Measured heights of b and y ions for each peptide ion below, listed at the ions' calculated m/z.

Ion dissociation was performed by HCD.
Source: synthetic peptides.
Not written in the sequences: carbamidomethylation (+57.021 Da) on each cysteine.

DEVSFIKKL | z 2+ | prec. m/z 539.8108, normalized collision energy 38
```
132.102	0.03 y1
245.077	1.00 b2
260.197	0.25 y2
324.726	0.02 y5 2+
344.145	0.07 b3
368.242	0.04 y6 2+
388.292	0.29 y3
417.776	0.03 y7 2+
431.177	0.03 b4
482.297	0.01 y8 2+
501.376	0.08 y4
578.246	0.01 b5
648.444	0.07 y5
735.476	0.19 y6
834.545	0.06 y7
947.520	0.01 b8
```

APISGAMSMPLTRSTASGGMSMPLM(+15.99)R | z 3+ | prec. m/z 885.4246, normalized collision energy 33
```
169.097	1.00 b2
175.119	0.18 y1
282.181	0.21 b3
369.213	0.14 b4
426.235	0.15 b5
497.272	0.13 b6
532.291	0.09 y4
750.364	0.06 y6
904.944	0.40 y17 2+
970.465	0.10 y18 2+
1013.981	0.39 y19 2+
1079.501	0.26 y20 2+
1115.020	0.13 y21 2+
1143.530	0.35 y22 2+
1187.046	0.66 y23 2+
1243.588	0.23 y24 2+
```

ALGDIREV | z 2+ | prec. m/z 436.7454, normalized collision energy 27
```
118.086	0.01 y1
185.128	0.17 b2
242.150	0.01 b3
344.685	0.01 y6 2+
357.177	0.01 b4
401.227	0.04 y7 2+
403.230	0.03 y3
516.314	0.45 y4
626.362	0.01 b6
631.341	0.07 y5
688.362	1.00 y6
755.405	0.01 b7
801.446	0.04 y7
```

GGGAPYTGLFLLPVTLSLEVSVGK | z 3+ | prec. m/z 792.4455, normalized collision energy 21
```
147.113	0.16 y1
172.072	0.07 b3
204.134	0.07 y2
489.303	0.07 y5
604.273	0.04 b7
614.861	1.00 y12 2+
618.346	0.13 y6
671.403	0.11 y13 2+
731.430	0.17 y7
774.378	0.26 b9
818.462	0.34 y8
921.446	0.06 b10
931.546	0.12 y9
1032.594	0.23 y10
1034.531	0.29 b11
1067.114	0.56 y20 2+
1131.662	0.05 y11
1147.615	0.38 b12
1228.715	0.46 y12
1343.736	0.10 b14
```

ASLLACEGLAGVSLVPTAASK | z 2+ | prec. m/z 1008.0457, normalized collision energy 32
```
147.113	0.07 y1
234.145	0.07 y2
305.182	0.09 y3
376.219	0.11 y4
385.245	0.07 b4
456.282	0.09 b5
574.320	1.00 y6
673.388	0.12 y7
802.376	0.07 b8
873.504	0.23 y9
915.460	0.06 b9
986.498	0.07 b10
1029.594	0.23 y11
1100.631	0.17 y12
1142.587	0.08 b12
```

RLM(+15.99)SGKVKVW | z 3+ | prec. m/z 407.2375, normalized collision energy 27
```
205.097	0.95 y1
209.118	0.15 b3 2+
252.634	0.01 b4 2+
266.168	0.02 y4 2+
270.192	0.13 b2
304.166	0.21 y2
330.216	0.08 y5 2+
358.726	0.05 y6 2+
394.726	0.17 b7 2+
417.228	0.14 b3
432.261	0.13 y3
458.773	0.75 b8 2+
504.260	0.09 b4
508.308	1.00 b9 2+
531.329	0.40 y4
561.281	0.33 b5
659.424	0.09 y5
689.376	0.14 b6
716.445	0.04 y6
788.445	0.33 b7
803.477	0.05 y7
916.540	0.02 b8
950.513	0.02 y8
```

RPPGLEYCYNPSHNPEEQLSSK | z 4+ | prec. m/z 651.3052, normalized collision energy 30
```
147.113	0.04 y1
234.145	0.10 y2
254.161	0.08 b2
261.163	0.02 b5 2+
321.177	0.17 y3
325.685	0.13 b6 2+
407.216	0.18 b7 2+
408.235	0.24 b4
434.261	0.09 y4
451.553	0.04 y12 3+
459.232	0.09 y8 2+
487.232	0.19 b8 2+
489.567	0.01 y13 3+
516.254	0.01 y9 2+
521.319	0.36 b5
562.320	0.07 y5
568.763	0.07 b9 2+
584.783	0.16 y10 2+
597.265	0.03 y15 3+
625.785	0.06 b10 2+
628.299	0.10 y11 2+
650.362	0.92 b6
651.620	0.06 y16 3+
676.826	1.00 y12 2+
691.362	0.15 y6
717.827	0.01 b12 2+
733.847	0.39 y13 2+
813.425	0.41 b7
815.379	0.42 y14 2+
820.405	0.03 y7
843.378	0.06 b14 2+
895.394	0.27 y15 2+
917.457	0.33 y8
956.426	0.02 b16 2+
973.456	0.25 b8
976.926	0.11 y16 2+
1031.500	0.15 y9
1041.447	0.02 y17 2+
1136.519	0.05 b9
1168.559	0.06 y10
1250.562	0.03 b10
1255.591	0.02 y11
1352.644	0.06 y12
```

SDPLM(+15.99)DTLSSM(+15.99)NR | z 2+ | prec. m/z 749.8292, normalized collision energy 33
```
175.119	0.09 y1
203.066	0.06 b2
289.162	0.08 y2
300.119	0.35 b3
413.203	0.15 b4
436.197	0.06 y3
523.229	0.23 y4
543.731	0.05 y9 2+
560.238	0.10 b5
610.261	0.64 y5
648.800	1.00 y11 2+
706.313	0.02 y12 2+
723.345	0.34 y6
776.313	0.03 b7
824.393	0.34 y7
889.397	0.01 b8
939.420	0.56 y8
976.429	0.01 b9
1086.455	0.42 y9
1199.539	0.09 y10
1296.592	0.02 y11
```

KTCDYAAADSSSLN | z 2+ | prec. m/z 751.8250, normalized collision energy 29
```
133.061	1.00 y1
230.150	0.02 b2
246.145	0.78 y2
333.177	0.16 y3
390.181	0.05 b3
405.676	0.19 b7 2+
420.209	0.10 y4
441.195	0.29 b8 2+
498.708	0.54 b9 2+
505.208	0.21 b4
507.241	0.09 y5
542.224	0.75 b10 2+
622.268	0.09 y6
629.256	0.03 b12 2+
668.271	0.28 b5
693.305	0.10 y7
739.308	0.66 b6
764.342	0.09 y8
810.345	0.98 b7
835.379	0.04 y9
881.382	0.73 b8
996.409	0.74 b9
1083.441	0.25 b10
1170.473	0.19 b11
1257.505	0.52 b12
1370.589	0.13 b13
```